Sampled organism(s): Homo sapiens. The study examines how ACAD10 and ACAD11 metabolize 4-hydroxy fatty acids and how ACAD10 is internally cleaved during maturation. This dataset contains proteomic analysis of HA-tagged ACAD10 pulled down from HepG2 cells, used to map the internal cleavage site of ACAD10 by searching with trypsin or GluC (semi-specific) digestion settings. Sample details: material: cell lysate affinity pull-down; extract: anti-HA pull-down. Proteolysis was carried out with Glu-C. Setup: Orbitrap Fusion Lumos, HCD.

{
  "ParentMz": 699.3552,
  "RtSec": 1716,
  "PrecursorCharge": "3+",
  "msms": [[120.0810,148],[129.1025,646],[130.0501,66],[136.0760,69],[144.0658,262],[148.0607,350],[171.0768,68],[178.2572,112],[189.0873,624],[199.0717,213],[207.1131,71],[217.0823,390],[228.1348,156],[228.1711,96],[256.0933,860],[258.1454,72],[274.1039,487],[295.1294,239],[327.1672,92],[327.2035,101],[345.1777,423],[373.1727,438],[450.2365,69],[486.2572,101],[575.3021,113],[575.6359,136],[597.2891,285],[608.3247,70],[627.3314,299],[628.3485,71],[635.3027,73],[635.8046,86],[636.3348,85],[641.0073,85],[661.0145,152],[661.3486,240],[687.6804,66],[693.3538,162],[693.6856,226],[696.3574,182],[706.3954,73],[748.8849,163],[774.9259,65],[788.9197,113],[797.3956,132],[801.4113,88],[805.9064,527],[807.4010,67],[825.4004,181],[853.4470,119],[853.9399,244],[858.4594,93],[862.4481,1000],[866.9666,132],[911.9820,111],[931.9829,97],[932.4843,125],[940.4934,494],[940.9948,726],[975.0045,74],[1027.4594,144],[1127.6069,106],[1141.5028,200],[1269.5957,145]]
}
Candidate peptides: {"DTGVLNVKKNSDEVKSSFE": "confident, 99%"}
Share of listed intensity explained: 82%
Cleavages seen: 14 of 18
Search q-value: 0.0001
Taxon: Homo sapiens
Order taken from the database: V7-K8, S11-D12, K15-S17
Matched peaks: {"120.0810": "immonium F", "130.0501": "y1-H2O", "148.0607": "y1", "189.0873": "a2", "199.0717": "b2-H2O", "217.0823": "b2", "228.1348": "internal LN", "228.1711": "internal VK", "256.0933": "b3-H2O", "258.1454": "internal TGV", "274.1039": "b3", "295.1294": "y2", "327.2035": "internal VLN", "345.1777": "a4", "373.1727": "b4", "450.2365": "internal KSSF", "486.2572": "b5", "597.2891": "y5", "608.3247": "y16(3+)", "627.3314": "b12-H2O(2+)", "635.3027": "y11(2+)", "635.8046": "y11(2+)+i", "636.3348": "b12(2+)", "661.0145": "y18(3+)", "661.3486": "y18(3+)+i", "693.3538": "parent-H2O(3+)", "693.6856": "parent-NH3(3+)", "696.3574": "y6", "748.8849": "y13(2+)", "797.3956": "y14-NH3(2+)", "805.9064": "y14(2+)", "825.4004": "y7", "853.4470": "y15-H2O(2+)", "853.9399": "y15-NH3(2+)", "862.4481": "y15(2+)", "911.9820": "y16(2+)", "931.9829": "y17-NH3(2+)", "932.4843": "y17-NH3(2+)+i", "940.4934": "y17(2+)", "940.9948": "y17(2+)+i", "975.0045": "b18(2+)", "1027.4594": "y9", "1141.5028": "y10", "1269.5957": "y11"}